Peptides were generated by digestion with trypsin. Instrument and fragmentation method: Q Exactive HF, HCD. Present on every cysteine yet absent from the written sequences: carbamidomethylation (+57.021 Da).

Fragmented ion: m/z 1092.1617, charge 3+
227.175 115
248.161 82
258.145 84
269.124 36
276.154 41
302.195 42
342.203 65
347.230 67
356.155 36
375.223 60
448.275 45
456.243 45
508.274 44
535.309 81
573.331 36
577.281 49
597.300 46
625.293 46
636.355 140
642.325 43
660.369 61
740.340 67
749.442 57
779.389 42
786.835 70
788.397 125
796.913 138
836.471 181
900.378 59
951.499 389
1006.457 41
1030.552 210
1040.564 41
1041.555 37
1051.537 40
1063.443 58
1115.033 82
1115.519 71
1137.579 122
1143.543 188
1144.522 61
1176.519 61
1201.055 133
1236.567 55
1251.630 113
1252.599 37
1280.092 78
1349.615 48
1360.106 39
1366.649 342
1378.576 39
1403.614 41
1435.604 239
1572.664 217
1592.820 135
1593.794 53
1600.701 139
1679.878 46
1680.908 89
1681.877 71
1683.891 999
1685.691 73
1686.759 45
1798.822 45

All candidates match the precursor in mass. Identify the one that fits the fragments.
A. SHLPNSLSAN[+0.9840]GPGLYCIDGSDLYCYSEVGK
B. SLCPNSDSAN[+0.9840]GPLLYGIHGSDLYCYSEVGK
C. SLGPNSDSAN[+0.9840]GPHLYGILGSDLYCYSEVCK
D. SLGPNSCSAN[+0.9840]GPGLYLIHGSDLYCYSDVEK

Answer: D

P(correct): 98%
What each peak is: 258.145 (b3), 269.124 (int. GPN), 276.154 (y2), 356.155 (int. GPNS), 375.223 (y3), 577.281 (y5), 740.340 (y6), 786.835 (y13 2+), 900.378 (y7), 1063.443 (y8), 1115.033 (y19 2+), 1143.543 (y20 2+), 1176.519 (y9), 1201.055 (y21 2+), 1236.567 (y22 2+), 1280.092 (y23 2+), 1349.615 (b25 2+), 1360.106 (y24 2+), 1378.576 (y11), 1403.614 (y25 2+), 1435.604 (y12), 1572.664 (y13), 1798.822 (y15)